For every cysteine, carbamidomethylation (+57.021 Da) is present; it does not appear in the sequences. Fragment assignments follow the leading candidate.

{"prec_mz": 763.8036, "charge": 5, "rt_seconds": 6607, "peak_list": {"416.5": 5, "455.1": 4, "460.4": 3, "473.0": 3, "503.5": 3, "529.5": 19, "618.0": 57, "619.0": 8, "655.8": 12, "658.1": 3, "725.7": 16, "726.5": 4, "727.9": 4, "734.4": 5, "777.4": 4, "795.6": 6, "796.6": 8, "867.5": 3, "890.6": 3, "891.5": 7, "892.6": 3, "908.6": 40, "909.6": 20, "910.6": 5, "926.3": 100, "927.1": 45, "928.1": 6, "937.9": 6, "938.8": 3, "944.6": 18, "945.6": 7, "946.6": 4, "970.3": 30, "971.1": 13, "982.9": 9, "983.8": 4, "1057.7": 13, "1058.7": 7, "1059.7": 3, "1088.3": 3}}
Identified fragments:
mz,ion
460.4,y4
618.0,y11++
725.7,y19+++
777.4,b9-H2O
890.6,b10-H2O
891.5,b10-NH3
892.6,b10-NH3 isotope
908.6,b10
909.6,b10 isotope
926.3,b19++ or y16++
970.3,y26+++
982.9,b20++ or y17++
Possible sequences:
* LIAGPAANSLPPIVDPDPLIPCDLMDGRDAFLTLAR, probability 0.90
PTMs: only the fixed ones; Intensity explained: 57%; Backbone bonds with an ion: 4 of 35; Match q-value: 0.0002; Species: Homo sapiens; Neutral mass: 3813.982 Da

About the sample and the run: The protease used was trypsin. The instrument was LTQ Orbitrap Elite, and the fragmentation method was CID. MS2 resolution: low (0.5 m/z tolerance).